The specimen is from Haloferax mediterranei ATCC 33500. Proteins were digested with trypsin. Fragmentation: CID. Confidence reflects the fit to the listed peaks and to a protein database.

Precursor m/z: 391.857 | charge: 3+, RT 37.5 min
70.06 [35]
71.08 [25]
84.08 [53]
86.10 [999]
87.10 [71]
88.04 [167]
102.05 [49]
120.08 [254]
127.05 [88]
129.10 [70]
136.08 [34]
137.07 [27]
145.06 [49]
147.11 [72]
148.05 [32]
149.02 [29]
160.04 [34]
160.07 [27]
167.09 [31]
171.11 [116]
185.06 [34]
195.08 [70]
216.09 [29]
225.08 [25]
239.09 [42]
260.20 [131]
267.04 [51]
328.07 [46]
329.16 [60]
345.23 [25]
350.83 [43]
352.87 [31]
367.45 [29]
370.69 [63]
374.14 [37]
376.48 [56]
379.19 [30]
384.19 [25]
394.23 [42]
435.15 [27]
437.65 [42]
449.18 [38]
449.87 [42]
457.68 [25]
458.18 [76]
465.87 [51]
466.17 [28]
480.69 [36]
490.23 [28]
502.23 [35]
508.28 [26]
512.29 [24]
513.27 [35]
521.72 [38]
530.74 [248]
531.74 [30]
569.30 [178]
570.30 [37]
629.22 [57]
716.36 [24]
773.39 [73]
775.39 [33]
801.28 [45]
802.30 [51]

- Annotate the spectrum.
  [(147.11, "y1 +K"), (260.20, "y2 +L"), (512.29, "y4 +HD"), (569.30, "y5 +G"), (716.36, "y6 +F"), (773.39, "y7 +G"), (502.23, "y9 2+ +DD"), (530.74, "y10 2+ +G"), (171.11, "b2 +LG"), (458.18, "b5 +DDG"), (457.68, "b9 2+"), (521.72, "y10-H2O 2+"), (435.15, "internal DDGF"), (84.08, "imm. K-NH3"), (86.10, "imm. L/I"), (88.04, "imm. D"), (120.08, "imm. F")]

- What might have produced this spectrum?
  1. LGDDGFGHDLK (confidence 0.99)

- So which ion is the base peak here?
  Ion: imm. L/I. m/z: 86.10. Corresponds to the immonium ion of leucine or isoleucine.